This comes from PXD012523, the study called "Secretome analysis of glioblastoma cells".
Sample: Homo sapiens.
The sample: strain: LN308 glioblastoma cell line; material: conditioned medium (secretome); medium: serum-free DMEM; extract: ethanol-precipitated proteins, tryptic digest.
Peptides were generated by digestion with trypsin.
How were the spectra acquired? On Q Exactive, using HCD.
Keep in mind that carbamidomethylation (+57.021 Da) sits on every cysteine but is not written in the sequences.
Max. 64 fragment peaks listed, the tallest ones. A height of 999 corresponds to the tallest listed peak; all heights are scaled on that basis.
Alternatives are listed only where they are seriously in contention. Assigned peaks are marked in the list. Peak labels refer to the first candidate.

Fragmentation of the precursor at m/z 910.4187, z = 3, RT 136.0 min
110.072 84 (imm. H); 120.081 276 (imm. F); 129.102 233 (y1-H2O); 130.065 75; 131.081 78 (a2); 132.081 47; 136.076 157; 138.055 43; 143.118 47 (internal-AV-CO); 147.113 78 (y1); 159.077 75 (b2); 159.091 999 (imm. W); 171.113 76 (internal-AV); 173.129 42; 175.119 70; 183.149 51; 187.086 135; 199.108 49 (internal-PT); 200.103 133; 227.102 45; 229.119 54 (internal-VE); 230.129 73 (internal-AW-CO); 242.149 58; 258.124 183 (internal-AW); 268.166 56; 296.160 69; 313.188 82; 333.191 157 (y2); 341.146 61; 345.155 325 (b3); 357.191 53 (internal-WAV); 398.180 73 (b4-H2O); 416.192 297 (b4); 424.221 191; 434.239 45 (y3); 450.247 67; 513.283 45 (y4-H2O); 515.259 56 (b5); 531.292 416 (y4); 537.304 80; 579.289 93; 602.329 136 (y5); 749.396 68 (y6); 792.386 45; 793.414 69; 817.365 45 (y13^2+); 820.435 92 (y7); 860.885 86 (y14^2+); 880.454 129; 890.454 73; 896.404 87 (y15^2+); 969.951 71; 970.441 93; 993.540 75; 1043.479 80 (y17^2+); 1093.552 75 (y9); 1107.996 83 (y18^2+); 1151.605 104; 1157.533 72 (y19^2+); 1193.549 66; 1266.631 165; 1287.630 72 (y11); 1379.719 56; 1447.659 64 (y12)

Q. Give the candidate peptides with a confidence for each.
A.
* SAWAVEFFASWCGHCIAFAPTWK (99%)

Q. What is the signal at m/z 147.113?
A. The peak at m/z 147.113 is assigned to y1, which represents the last residue (K), charge 1+.

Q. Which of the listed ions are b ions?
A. b2, b3, b4 and b5.

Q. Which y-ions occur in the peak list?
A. y1, y2, y3, y4, y5, y6, y7, y9, y11, y12, y13, y14, y15, y17, y18 and y19.

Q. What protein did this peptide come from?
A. Sulfhydryl oxidase 1 (QSOX1, O00391), residues 59 to 81.